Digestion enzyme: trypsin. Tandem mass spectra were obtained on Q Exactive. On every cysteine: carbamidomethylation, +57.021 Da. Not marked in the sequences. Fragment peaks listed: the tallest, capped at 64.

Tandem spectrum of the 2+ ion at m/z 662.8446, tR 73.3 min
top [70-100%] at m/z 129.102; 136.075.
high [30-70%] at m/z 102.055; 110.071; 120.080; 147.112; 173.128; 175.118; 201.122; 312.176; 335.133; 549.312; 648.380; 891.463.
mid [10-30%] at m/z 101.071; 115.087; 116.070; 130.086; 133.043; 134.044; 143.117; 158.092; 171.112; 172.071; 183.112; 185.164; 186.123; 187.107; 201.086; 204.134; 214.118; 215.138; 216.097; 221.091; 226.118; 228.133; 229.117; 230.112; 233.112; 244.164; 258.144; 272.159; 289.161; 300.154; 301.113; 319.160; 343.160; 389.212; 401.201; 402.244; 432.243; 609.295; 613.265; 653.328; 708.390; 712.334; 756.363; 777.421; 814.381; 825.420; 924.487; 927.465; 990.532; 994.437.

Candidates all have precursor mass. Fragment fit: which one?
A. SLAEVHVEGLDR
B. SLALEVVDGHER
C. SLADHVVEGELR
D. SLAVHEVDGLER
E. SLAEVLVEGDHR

Choice E, SLAEVLVEGDHR. Totals of matched b and y ions: 6 for A, 5 for B, 3 for C, 3 for D and 9 for E.

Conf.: secure
Identified fragments: imm(E) = 102.055, imm(H) = 110.071, y(1)-NH3 = 158.092, a(2) = 173.128, y(1) = 175.118, b(2)-H2O = 183.112, b(2) = 201.122, a(3) = 244.164, b(3) = 272.159, internal AEV = 300.154, y(2) = 312.176, b(4) = 401.201, y(5) = 613.265, y(6) = 712.334, y(7) = 825.420, y(8) = 924.487